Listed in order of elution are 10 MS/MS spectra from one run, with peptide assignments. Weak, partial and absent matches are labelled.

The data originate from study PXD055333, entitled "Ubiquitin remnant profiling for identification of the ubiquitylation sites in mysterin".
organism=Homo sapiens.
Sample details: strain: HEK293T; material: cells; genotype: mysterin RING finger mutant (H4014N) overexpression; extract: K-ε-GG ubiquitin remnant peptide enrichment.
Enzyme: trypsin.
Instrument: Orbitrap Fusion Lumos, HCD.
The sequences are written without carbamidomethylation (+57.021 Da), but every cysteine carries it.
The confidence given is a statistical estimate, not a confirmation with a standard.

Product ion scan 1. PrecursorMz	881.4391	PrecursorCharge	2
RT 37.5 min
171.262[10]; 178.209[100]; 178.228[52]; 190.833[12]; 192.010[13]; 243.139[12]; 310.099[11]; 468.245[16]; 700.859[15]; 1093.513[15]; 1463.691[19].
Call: GK(gg)VAAQCSHAAVSAYK 0.60
Precursor neutral mass: 1760.864 Da
Matched peaks: y4 468.25; y10 1093.51

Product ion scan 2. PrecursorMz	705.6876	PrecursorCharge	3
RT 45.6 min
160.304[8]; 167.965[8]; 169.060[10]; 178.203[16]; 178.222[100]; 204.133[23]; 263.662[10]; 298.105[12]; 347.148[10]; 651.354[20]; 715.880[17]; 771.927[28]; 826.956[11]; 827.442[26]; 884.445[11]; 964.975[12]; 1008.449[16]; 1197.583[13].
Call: AK(gg)VFQVMNLRENGM(ox)YGK 0.65; alternatively AK(gg)VFQVM(ox)NLRENGMYGK 0.20
Too few site-determining ions to place the modification firmly.
Precursor neutral mass: 2114.041 Da
Matched peaks for the first candidate: y2 204.13; b10 2+ 651.35; b11 2+ 715.88; y10 1197.58

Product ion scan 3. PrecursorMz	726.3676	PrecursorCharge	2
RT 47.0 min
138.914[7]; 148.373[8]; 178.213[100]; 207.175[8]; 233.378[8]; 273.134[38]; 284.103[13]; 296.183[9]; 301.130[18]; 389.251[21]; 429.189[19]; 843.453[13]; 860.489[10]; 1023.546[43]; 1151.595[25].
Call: NWQYQETIK(gg)K 0.85; alternatively NWQYQETIKK(gg) 0.05
Too few site-determining ions to place the modification firmly.
Mass error: +0.1 ppm
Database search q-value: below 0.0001
Precursor neutral mass: 1450.721 Da
Order not shown by the fragments: N1-W2, Q5-I8, K9-K10
Matched peaks for the first candidate: a2 273.13; b2-NH3 284.10; b2 301.13; y2 389.25; b3 429.19; y6-NH3 843.45; y6 860.49; y7 1023.55

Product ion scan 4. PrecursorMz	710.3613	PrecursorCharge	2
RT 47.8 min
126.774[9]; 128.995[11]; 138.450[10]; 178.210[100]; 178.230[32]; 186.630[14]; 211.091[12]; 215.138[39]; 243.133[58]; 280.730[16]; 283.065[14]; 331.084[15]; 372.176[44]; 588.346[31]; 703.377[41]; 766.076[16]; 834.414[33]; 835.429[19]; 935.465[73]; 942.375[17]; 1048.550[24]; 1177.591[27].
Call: LEELTMDGAK(gg)AK 0.85; alternatively LEELTMDGAKAK(gg) 0.15
Too few site-determining ions to place the modification firmly.
Mass error: +0.4 ppm
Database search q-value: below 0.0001
Precursor neutral mass: 1418.708 Da
Order not shown by the fragments: L1-E2, G8-K12
Matched peaks for the first candidate: a2 215.14; b2 243.13; b3 372.18; y5 588.35; y6 703.38; y7 834.41; y8 935.47; y9 1048.55; y10 1177.59

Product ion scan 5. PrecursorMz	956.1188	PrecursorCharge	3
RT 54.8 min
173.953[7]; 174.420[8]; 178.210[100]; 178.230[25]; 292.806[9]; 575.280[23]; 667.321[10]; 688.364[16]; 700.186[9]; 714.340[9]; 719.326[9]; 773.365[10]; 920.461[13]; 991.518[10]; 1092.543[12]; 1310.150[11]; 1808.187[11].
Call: SKIK(gg)DDGPSQSESATETAMTLPSESR 0.30; alternatively SK(gg)IKDDGPSQSESATETAMTLPSESR 0.30
Too few site-determining ions to place the modification firmly.
Precursor neutral mass: 2865.335 Da
Matched peaks for the first candidate: y5 575.28; y6 688.36; y8 920.46; y10 1092.54

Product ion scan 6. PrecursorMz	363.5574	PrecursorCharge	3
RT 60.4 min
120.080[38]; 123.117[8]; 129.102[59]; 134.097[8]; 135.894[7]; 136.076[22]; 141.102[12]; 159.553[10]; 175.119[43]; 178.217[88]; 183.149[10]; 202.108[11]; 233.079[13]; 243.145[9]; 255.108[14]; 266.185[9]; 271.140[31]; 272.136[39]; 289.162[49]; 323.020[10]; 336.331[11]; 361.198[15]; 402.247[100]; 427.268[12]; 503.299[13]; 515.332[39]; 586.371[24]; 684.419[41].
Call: FK(gg)LALINR 0.99
Mass error: +0.1 ppm
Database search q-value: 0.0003
Precursor neutral mass: 1087.650 Da
Order not shown by the fragments: F1-L3
Matched peaks: Imm-F 120.08; y1 175.12; b3-H2O 2+ 243.15; y2-NH3 272.14; y2 289.16; y3 402.25; internal K(gg)LA 427.27; b3 503.30; y4 515.33; y5 586.37

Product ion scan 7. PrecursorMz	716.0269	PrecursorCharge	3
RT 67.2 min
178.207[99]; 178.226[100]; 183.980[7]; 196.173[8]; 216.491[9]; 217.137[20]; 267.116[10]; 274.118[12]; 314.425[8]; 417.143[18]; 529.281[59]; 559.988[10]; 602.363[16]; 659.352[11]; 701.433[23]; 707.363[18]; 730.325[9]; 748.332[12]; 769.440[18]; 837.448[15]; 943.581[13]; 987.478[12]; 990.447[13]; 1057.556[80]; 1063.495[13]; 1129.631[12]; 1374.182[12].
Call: FGAQQDTIEVPEK(gg)DLVDK 0.35; alternatively FGAQQDTIEVPEKDLVDK(gg) 0.25
Too few site-determining ions to place the modification firmly.
Precursor neutral mass: 2145.059 Da
Matched peaks for the first candidate: y8 2+ 529.28; b7-H2O 730.33; b7 748.33; b9 990.45; y8 1057.56

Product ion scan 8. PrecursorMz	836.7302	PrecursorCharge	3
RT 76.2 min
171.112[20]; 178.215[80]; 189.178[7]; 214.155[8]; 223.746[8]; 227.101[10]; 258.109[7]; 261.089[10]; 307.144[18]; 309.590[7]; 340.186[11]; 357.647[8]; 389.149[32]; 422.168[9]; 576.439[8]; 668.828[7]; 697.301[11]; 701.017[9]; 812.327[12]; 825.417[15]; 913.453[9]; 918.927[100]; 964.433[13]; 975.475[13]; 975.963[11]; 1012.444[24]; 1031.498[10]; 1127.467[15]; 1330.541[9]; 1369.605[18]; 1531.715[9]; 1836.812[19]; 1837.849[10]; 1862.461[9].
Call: AVMEQIPEIQK(gg)DSLDQFDCK 0.99
Mass error: +0.6 ppm
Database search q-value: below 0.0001
Precursor neutral mass: 2507.169 Da
Order not shown by the fragments: A1-V2, M3-Q5, P7-Q10, S13-L14, Q16-F17, C19-K20
Matched peaks: b2 171.11; internal PE 227.10; internal EQ 258.11; internal ME 261.09; y2 307.14; internal IPE 340.19; internal MEQ 389.15; y3 422.17; y5 697.30; y6 812.33; internal PEIQK(gg)D 825.42; y14 2+ 918.93; y15 2+ 975.48; y8 1012.44; y9 1127.47; y10 1369.61

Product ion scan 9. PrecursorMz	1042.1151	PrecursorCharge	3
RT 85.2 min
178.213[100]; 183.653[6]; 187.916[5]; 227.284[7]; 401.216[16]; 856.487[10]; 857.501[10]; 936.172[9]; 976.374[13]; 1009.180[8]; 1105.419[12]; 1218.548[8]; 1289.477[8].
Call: QFK(gg)FAPEM(ox)DDYVGTFLEGCQDDPER 0.60
Precursor neutral mass: 3123.323 Da
Matched peaks: y3 401.22; y8 976.37; y9 1105.42

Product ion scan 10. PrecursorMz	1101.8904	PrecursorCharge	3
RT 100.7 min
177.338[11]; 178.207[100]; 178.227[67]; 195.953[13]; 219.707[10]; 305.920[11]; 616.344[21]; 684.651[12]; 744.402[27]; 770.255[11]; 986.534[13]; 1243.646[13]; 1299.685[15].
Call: LMFVNDVNLENSSLEEAVEALK(gg)GAPSGTVR 0.60
Precursor neutral mass: 3302.649 Da
Matched peaks: y6 616.34; y8 744.40; y9 986.53; y12 1299.69